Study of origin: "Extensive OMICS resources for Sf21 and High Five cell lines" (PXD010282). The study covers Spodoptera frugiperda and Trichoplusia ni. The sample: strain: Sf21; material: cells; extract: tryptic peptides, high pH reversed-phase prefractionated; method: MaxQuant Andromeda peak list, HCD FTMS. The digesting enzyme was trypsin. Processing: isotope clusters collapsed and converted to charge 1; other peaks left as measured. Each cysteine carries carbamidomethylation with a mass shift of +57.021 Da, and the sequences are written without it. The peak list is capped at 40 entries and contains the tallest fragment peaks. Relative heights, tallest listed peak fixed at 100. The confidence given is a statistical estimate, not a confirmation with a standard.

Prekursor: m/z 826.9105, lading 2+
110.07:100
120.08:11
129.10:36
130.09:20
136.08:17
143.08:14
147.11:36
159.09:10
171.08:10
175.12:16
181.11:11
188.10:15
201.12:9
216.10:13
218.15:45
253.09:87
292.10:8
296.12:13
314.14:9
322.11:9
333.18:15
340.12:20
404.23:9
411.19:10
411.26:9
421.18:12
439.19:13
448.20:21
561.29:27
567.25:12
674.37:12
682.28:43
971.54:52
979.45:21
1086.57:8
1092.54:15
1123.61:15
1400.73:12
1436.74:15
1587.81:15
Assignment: HDSVQDPSLIIDDAK, confident
Mods: none
Elemental formula: C70H113N19O27
Error: +0.7 ppm
Neutral mass: 1651.806 Da
Residues whose order the peaks leave open: H1-D2, P7-L9
Identified fragments: imm. H = 110.07, b2 = 253.09, y9 = 971.54, y2 = 218.15, b6 = 682.28, y1 = 147.11, y1-H2O = 129.10, y5 = 561.29, y4 = 448.20, b9 = 979.45, b3 = 340.12, y1-NH3 = 130.09, b10 = 1092.54, y3 = 333.18, b4 = 439.19, b4-H2O = 421.18, b5 = 567.25, y13 = 1400.73, y6 = 674.37, y2-NH3 = 201.12, b3-H2O = 322.11, y10 = 1086.57